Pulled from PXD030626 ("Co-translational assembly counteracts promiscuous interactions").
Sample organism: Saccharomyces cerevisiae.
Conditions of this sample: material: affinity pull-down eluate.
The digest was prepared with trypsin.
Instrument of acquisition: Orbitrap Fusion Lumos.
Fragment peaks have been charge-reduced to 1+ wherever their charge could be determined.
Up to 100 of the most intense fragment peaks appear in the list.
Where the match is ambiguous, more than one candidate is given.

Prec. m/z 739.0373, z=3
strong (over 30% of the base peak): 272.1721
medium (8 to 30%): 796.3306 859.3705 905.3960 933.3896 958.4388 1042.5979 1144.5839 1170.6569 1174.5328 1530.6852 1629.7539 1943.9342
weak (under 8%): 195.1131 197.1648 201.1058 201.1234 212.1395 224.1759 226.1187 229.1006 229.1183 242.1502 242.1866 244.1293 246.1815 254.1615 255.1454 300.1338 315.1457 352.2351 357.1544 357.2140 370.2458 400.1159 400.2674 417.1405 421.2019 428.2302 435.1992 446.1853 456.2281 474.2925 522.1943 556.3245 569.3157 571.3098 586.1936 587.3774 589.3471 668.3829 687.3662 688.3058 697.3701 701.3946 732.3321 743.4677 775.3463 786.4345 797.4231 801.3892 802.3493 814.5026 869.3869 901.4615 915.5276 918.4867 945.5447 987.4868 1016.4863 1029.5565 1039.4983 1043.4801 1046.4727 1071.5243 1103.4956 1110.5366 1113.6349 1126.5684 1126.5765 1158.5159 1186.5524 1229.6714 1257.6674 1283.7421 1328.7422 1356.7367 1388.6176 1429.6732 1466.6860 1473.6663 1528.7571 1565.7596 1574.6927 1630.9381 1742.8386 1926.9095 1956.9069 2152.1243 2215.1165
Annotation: 272.1721 (y2), 859.3705 (y7), 1144.5839 (b9), 1943.9342 (b16), 958.4388 (y8), 901.4615 (b7), 1356.7367 (b11), 786.4345 (b6), 1257.6674 (b10), 1186.5524 (y10), 687.3662 (b5), 370.2458 (b3), 255.1454 (y2-NH3), 1328.7422 (a11), 1071.5243 (y9), 1229.6714 (a10), 428.2302 (internal LQW), 1926.9095 (b16-NH3), 802.3493 (y6), 688.3058 (y5), 1126.5684 (b9-H2O), 352.2351 (b3-H2O), 556.3245 (b4), 254.1615 (y2-H2O), 417.1405 (internal WDD), 1029.5565 (b8), 357.2140 (internal KDL), 229.1183 (internal DL), 242.1502 (internal LQ), 242.1866 (b2), 315.1457 (internal QW), 1429.6732 (y12), 446.1853 (internal QWM), 201.1234 (internal DL-CO), 244.1293 (internal DK), 1956.9069 (y16-NH3), 224.1759 (b2-H2O)
Possible sequences: {"KLQWMVDKDLVGNWDDPR": "99%"}
Modified residues: none; Chemical formula: C99H151N27O29S; Explained intensity: 54%; Cleavages seen: 13 of 17; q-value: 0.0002; From protein: Glutamate--tRNA ligase, cytoplasmic (GUS1, P46655); Residues: 442-459; Organism: Saccharomyces cerevisiae; Precursor neutral mass: 2214.090 Da; Order taken from the database: K1-L2, W14-D16, P17-R18